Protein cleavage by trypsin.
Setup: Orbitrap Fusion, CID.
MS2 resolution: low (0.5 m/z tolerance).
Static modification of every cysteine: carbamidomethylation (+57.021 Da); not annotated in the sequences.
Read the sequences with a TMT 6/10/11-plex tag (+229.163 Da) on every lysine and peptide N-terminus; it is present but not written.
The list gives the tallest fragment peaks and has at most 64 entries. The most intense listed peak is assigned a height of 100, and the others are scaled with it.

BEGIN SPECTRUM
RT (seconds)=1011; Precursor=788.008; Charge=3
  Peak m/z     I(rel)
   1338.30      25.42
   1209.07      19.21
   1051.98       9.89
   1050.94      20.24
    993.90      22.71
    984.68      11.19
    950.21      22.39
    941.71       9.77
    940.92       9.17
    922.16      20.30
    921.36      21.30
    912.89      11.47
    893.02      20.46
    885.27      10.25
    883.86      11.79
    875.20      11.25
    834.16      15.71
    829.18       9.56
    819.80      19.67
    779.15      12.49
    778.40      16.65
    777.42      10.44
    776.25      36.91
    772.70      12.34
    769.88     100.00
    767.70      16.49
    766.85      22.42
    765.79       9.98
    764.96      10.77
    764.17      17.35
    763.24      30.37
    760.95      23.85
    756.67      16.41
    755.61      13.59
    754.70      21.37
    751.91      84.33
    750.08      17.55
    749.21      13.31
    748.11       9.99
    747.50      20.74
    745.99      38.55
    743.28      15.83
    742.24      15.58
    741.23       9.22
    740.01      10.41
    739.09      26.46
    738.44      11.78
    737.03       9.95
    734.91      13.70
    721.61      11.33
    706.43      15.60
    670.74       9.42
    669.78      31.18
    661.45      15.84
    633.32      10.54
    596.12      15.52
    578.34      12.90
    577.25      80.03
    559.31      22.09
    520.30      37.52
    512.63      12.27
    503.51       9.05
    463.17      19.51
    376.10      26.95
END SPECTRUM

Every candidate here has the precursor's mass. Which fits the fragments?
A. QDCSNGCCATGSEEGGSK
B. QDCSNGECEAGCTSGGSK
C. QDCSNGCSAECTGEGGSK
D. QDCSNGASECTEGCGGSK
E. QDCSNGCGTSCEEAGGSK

Pick C, QDCSNGCSAECTGEGGSK. Matched b and y ion counts: 10 for A, 8 for B, 13 for C, 10 for D and 10 for E.

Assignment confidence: 99%
Peak annotations: 376.10 y1; 463.17 y2; 512.63 y8^2+; 520.30 y3; 577.25 y4 or y9^2+; 633.32 b3; 669.78 b10^2+; 706.43 y5; 763.24 y6; 764.17 y6 M+1; 819.80 b13-H2O^2+; 834.16 b5; 912.89 b15-H2O^2+; 950.21 b16^2+; 993.90 b17^2+ or y17-H2O^2+; 1338.30 b10